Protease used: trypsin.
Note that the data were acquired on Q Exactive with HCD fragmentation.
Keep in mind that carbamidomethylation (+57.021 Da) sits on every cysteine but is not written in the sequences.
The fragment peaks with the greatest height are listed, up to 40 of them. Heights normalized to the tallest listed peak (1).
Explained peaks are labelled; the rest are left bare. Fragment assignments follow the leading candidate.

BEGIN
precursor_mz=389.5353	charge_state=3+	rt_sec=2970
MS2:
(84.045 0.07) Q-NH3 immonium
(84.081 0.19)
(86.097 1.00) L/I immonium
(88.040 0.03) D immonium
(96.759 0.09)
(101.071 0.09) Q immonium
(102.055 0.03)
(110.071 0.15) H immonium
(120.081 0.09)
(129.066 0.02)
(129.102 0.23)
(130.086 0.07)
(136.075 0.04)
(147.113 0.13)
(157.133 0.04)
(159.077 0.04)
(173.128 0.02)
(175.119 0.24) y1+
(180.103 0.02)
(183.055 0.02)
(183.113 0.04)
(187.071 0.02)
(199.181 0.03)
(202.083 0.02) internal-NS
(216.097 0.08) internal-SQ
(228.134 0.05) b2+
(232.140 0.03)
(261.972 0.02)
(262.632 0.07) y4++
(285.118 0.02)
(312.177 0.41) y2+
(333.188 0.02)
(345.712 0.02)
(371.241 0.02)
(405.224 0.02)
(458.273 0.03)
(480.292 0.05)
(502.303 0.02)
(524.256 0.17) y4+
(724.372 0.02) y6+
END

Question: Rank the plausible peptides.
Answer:
- LNSQSIPDHR, 99%

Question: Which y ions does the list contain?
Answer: y1, y2, y4 and y6.

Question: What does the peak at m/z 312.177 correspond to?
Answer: The ion y2+ gives the peak at m/z 312.177; it corresponds to the last 2 residues (HR), charge 1+.

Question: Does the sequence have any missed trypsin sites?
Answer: No missed sites.

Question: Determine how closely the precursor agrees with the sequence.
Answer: Calculation gives m/z 389.5353, hence an error of +0.1 ppm.